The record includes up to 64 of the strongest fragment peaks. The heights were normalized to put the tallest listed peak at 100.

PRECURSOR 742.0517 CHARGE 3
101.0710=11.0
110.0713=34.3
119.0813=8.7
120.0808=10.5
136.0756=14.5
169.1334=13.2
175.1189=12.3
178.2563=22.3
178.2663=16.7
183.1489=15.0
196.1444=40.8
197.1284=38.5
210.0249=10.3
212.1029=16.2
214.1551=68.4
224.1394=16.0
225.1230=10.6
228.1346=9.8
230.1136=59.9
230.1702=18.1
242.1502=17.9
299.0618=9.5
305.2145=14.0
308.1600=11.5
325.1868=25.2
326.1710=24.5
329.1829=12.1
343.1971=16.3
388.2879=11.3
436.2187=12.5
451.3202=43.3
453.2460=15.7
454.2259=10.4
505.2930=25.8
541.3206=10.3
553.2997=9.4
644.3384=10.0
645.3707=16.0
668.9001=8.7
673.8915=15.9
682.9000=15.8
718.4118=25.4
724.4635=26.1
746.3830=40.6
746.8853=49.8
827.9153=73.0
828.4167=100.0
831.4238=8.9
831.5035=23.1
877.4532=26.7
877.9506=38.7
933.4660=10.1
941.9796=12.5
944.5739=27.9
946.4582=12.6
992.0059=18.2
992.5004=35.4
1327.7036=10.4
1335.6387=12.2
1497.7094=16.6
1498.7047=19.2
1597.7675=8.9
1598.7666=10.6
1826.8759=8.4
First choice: QITQVYGFYDEC[Carbamidomethyl]LRK[TMTpro] 99%
Modifications: carbamidomethylation on C12 and a TMTpro tag on K15
Elemental formula: C94[13C]7H155N23[15N]2O29S
Theoretical neutral mass: 2223.1319 Da
Bond coverage: 8 of 14
Measured neutral mass: 2223.133 Da
Explained peaks: 101.07 [a1]; 120.08 [Imm-F]; 136.08 [Imm-Y]; 214.16 [a2]; 224.14 [b2-H2O]; 225.12 [b2-NH3]; 242.15 [b2]; 305.21 [whole tag]; 325.19 [b3-H2O]; 326.17 [b3-NH3]; 329.18 [int TQV]; 343.20 [b3]; 451.32 [y1]; 453.25 [b4-H2O]; 454.23 [b4-NH3]; 505.29 [y5++]; 553.30 [b5-NH3]; 644.34 [y7++]; 746.38 [y9++]; 746.89 [y9++ isotope]; 827.92 [y10++]; 828.42 [y10++ isotope]; 877.45 [y11++]; 877.95 [y11++ isotope]; 992.01 [y13++]; 992.50 [y13++ isotope]

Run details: The sample derives from Mus musculus. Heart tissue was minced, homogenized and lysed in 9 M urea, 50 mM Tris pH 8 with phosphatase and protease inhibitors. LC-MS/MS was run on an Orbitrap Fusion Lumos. Experimental condition: material: heart. The proteins had been digested by trypsin. Instrument = Orbitrap Fusion Lumos; fragmentation = HCD.